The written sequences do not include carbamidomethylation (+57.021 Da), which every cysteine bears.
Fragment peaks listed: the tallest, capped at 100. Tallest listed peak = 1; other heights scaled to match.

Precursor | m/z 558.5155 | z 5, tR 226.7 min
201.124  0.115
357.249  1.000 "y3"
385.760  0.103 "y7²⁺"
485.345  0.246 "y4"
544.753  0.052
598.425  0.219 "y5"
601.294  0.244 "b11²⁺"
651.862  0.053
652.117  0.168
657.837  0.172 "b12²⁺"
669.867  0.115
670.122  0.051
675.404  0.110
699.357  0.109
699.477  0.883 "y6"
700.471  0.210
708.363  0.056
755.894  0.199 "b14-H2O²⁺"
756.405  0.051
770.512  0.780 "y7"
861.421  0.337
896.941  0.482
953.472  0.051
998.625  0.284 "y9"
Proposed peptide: LASDKSAYIDHLLTYVDLATLKPLK
How sure: fairly high, 90%
Mass error: -0.4 ppm | Protein match: phosphomannomutase (cpsG, Q88LZ9) | Location: 150-174 | Residues whose order the peaks leave open: L1-H11, L13-V16, D17-L18, P23-K25

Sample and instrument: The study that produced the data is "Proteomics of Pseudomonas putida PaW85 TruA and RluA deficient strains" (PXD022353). Sampled organism(s): Pseudomonas putida KT2440. Sample details: strain: PaW85 (KT2440 isogenic); material: whole cells; genotype: rluA deletion; medium: M9 glucose + casamino acids; time: mid-log phase. Proteins were cut into peptides with trypsin. Spectra from LTQ Orbitrap XL.